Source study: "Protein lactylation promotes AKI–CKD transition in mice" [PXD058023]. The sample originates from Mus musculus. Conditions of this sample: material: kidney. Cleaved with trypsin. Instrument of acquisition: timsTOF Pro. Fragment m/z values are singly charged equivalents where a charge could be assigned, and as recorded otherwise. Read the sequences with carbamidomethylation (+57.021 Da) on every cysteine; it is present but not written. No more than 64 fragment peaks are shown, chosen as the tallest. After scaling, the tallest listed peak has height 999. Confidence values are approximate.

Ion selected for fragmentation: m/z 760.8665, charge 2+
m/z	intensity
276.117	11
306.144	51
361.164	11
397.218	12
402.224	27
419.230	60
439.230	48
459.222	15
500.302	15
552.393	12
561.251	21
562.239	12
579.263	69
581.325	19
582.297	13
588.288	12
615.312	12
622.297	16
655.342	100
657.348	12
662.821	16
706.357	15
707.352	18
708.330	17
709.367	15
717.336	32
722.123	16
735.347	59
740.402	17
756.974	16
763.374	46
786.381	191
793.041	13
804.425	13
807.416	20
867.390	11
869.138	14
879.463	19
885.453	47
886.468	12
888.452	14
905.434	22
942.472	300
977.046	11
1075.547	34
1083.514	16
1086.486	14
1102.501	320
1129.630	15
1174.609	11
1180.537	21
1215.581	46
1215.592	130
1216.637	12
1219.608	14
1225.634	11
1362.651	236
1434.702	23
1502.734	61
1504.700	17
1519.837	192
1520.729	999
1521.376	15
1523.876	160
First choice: SAFLCGVM[Oxidation]K[Lactyl]TYR, good, 90%
Formula: C66H105N17O20S2; Mass error: +1.4 ppm; Cleavages seen: 7 of 11; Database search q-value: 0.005
Fragment assignments: {"b3": 306.14, "b4": 419.23, "y3": 439.23, "b5-H2O": 561.25, "b5": 579.26, "a7": 707.35, "b7": 735.35, "y5": 786.38, "y6": 885.45, "y7": 942.47, "y8": 1102.50, "y9": 1215.58, "y10": 1362.65, "parent": 1520.73}